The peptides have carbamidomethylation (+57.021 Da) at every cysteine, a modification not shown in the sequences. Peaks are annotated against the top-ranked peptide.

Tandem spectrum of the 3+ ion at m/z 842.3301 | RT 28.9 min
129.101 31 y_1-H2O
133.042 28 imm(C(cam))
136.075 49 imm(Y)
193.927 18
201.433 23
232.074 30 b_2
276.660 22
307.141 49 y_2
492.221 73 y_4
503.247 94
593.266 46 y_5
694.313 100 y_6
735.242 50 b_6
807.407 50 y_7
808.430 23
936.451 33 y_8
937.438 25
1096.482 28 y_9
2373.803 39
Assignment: ACDCDIGGSYDNTCEITTGQCK
Chance of being right: 0.90
Modified residues: only the fixed ones
Intensity explained: 70%
Bonds covered: 9 of 21
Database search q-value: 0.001
Measured neutral mass: 2523.968 Da
Stretches of unproven order: A1-C2, D3-I6, G7-T13, G19-Q20, C21-K22

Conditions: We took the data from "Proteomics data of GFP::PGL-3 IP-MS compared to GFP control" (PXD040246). The sample is from Caenorhabditis elegans. Sample conditions: material: embryos; treatment: heat stress (26 °C); extract: GFP-Trap immunoprecipitation. Digestion enzyme: trypsin. These are HCD spectra acquired on Orbitrap Exploris 480.